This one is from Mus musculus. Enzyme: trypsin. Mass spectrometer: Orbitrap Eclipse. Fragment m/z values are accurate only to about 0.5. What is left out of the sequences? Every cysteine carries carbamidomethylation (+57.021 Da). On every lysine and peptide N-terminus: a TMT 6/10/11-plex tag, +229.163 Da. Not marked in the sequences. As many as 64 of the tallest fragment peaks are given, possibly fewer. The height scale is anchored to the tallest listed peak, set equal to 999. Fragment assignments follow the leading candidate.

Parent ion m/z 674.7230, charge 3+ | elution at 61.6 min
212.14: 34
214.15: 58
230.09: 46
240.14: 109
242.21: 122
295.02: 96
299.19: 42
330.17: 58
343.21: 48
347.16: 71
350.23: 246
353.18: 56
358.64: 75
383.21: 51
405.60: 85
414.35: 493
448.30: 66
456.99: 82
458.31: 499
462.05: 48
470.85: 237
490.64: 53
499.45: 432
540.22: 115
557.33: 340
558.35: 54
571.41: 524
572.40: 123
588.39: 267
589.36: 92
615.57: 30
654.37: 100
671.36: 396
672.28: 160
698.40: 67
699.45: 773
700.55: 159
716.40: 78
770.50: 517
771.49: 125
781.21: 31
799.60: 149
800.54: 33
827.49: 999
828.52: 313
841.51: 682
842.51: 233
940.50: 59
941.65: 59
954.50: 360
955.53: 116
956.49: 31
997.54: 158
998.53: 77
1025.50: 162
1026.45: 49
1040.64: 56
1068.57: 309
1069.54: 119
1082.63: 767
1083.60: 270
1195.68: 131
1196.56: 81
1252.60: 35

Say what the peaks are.
y3-17 (330.17); b1 (343.21); y3 (347.16); b4^2 (350.23); b5^2 (414.35); b2 (458.31); b6^2 (470.85); b7^2 (499.45); y5-17 (540.22); y5 (557.33); y5+i (558.35); b3 (571.41); b3+i (572.40); y6-17 (654.37); y6 (671.36); y6+i (672.28); b4 (699.45); b4+i (700.55); y7 (770.50); y7+i (771.49); a5 (799.60); b5 (827.49); b5+i (828.52); y8 (841.51); y8+i (842.51); b6 (940.50); y9 (954.50); y9+i (955.53); b7 (997.54); b7+i (998.53); y10 (1025.50); y10+i (1026.45); b8 (1068.57); b8+i (1069.54); y11 (1082.63); y11+i (1083.60); y12 (1195.68); y12+i (1196.56)

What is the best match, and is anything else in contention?
LDLQQIGALAVNPLGDR
Certainty: firm

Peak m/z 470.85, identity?
m/z 470.85 is b6^2: the first 6 residues (LDLQQI), charge 2+.

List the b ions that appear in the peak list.
b1, b2, b3, b4, b5, b6, b7 and b8.